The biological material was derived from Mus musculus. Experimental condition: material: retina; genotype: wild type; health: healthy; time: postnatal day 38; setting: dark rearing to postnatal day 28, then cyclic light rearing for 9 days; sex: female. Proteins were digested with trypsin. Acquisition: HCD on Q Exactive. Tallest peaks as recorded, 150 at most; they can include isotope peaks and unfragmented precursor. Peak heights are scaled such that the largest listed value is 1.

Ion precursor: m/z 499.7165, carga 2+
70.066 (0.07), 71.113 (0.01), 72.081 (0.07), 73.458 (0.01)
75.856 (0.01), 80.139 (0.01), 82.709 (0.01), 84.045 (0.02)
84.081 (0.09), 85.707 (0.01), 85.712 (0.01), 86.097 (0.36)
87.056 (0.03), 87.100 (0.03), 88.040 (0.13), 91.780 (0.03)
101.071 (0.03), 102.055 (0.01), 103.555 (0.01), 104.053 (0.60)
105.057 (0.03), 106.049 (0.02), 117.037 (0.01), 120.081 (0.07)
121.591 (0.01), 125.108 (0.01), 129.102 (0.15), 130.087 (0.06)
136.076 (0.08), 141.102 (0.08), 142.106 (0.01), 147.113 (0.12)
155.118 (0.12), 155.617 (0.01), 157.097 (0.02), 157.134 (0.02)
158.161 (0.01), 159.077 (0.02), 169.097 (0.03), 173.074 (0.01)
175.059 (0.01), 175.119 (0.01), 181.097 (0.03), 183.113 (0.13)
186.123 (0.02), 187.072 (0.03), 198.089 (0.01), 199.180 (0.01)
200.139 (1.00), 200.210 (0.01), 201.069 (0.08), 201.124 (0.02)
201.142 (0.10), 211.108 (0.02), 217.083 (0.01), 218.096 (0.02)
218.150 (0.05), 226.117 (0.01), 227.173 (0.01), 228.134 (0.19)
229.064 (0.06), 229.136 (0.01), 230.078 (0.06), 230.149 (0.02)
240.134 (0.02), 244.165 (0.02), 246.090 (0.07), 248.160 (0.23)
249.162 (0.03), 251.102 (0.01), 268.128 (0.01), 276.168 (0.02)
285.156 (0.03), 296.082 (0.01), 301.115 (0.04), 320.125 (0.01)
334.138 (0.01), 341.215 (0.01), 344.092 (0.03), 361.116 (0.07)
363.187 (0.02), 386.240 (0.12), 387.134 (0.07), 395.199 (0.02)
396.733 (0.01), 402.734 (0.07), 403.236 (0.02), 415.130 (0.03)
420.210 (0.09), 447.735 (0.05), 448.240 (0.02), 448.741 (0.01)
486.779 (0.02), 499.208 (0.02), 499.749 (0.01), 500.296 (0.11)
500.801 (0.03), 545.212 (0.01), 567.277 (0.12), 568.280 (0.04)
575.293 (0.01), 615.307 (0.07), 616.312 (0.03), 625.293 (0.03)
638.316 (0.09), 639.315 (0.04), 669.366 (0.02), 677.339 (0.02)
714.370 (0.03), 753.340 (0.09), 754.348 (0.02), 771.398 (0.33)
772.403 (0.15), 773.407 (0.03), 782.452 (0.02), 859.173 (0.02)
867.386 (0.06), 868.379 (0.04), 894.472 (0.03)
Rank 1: MNDAFGDTK (prob. 99%)
Mods: none; Mass error: +1.0 ppm; Backbone bonds with an ion: 8 of 8; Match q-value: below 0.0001; Protein match: Transcription intermediary factor 1-beta (Trim28, Q62318); Location: 796-804; Taxon: Mus musculus; Precursor neutral mass: 997.418 Da; Order taken from the database: none
Labelled peaks:
147.113 y1 +K
248.160 y2 +T
363.187 y3 +D
420.210 y4 +G
567.277 y5 +F
638.316 y6 +A
753.340 y7 +D
867.386 y8 +N
246.090 b2 +MN
361.116 b3 +D
129.102 y1-H2O
130.087 y1-NH3
230.149 y2-H2O
229.064 b2-NH3
344.092 b3-NH3
415.130 b4-NH3
218.096 a2
301.115 internal-NDA
320.125 internal-FGD
334.138 internal-DAF
84.081 imm(K-NH3)
87.056 imm(N)
88.040 imm(D)
104.053 imm(M)
120.081 imm(F)
105.057 imm(M) iso1
249.162 y2 iso1
568.280 y5 iso1
639.315 y6 iso1
754.348 y7 iso1
Likely also present: NIGVDNPAAK, charge 2, m/z 499.77; its peaks: y2 218.150, b2 228.134, b3 285.156, y4 386.240, y6 615.307, y8 771.398